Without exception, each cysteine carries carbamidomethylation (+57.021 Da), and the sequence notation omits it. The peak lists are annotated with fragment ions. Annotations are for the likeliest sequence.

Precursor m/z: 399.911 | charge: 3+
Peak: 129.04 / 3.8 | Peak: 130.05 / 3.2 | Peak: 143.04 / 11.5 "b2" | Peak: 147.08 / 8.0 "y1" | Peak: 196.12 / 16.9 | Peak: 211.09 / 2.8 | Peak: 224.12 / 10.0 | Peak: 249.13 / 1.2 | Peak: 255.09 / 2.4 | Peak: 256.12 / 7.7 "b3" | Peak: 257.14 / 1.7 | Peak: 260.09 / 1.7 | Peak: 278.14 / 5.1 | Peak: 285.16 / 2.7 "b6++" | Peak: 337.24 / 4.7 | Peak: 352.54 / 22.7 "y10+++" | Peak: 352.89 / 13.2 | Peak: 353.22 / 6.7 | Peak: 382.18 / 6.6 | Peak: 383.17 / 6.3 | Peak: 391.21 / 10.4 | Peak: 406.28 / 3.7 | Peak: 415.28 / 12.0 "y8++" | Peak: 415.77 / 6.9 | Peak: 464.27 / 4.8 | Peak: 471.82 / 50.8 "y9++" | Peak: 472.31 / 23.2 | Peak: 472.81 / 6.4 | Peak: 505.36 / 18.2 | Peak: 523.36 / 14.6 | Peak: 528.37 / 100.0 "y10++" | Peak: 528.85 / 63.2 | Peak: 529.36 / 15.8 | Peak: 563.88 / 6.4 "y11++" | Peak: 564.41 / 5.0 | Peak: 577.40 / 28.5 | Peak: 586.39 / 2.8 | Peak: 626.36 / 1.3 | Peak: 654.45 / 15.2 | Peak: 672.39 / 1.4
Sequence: AAILEASGLKPK
Est. probability: 0.90
Competing matches: none found
Molecular formula: C54H96N14O16 | Calculated monoisotopic mass: 1196.7129 Da | Explained intensity: 42% | Protein: Pilus assembly protein PilM (BAE27_14540, A0A1E7YUP9) | Protein positions: 152-163 | Residues whose order the peaks leave open: E5-A6, S7-P11

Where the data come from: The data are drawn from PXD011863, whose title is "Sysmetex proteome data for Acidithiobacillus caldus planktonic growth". Sample source (organism): Acidithiobacillus caldus. Protein cleavage by trypsin. What were the spectra measured on? LTQ Orbitrap Elite. Fragment tolerance: 0.5 m/z.